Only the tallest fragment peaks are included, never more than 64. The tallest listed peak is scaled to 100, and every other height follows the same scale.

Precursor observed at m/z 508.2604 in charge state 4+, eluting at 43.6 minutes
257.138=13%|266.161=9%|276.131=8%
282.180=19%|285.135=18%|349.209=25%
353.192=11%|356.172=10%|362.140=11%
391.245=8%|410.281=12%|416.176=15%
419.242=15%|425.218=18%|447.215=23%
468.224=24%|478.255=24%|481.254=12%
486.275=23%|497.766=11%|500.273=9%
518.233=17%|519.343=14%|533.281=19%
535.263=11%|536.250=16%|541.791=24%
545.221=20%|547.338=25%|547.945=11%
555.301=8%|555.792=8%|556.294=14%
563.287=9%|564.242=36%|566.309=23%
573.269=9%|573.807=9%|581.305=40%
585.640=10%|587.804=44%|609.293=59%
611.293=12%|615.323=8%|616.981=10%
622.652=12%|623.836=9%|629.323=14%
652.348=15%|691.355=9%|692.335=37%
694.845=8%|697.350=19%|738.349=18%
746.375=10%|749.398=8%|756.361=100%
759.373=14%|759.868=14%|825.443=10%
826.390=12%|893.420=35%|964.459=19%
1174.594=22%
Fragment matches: y3 at 349.21 | y4 at 478.26 | y5 at 609.29 | y6 at 756.36 | y7 at 893.42 | y7^2 at 447.22 | y8 at 964.46 | y10 at 1174.59 | y10^2 at 587.80 | y14^3 at 547.95 | y15^3 at 585.64 | y6-H2O at 738.35 | b5-H2O at 573.27 | b11-NH3^2 at 629.32 | int. PLA at 282.18 | int. SHK at 353.19 | int. AHF at 356.17 | int. MET at 362.14 | int. HFM at 416.18 | int. PLAH at 419.24 | int. DSHK at 468.22 | int. HFME at 545.22 | int. PLAHF at 566.31 | int. PLAHFM at 697.35
Leading candidate: FQLDSHKPLAHFMETTK (near certain, 99%)
Mods: none; Theoretical neutral mass: 2029.0091 Da; Error: +1.7 ppm; Cleavages seen: 9 of 16; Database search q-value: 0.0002; Neutral mass: 2029.012 Da

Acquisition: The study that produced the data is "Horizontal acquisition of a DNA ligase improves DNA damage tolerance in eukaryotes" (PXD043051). The biological material was derived from Adineta vaga. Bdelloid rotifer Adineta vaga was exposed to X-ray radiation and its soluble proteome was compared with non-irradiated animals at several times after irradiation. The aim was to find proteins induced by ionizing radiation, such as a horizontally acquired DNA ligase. Conditions of this sample: material: whole animal soluble protein extract. The protease used was trypsin. Instrument used: timsTOF Pro.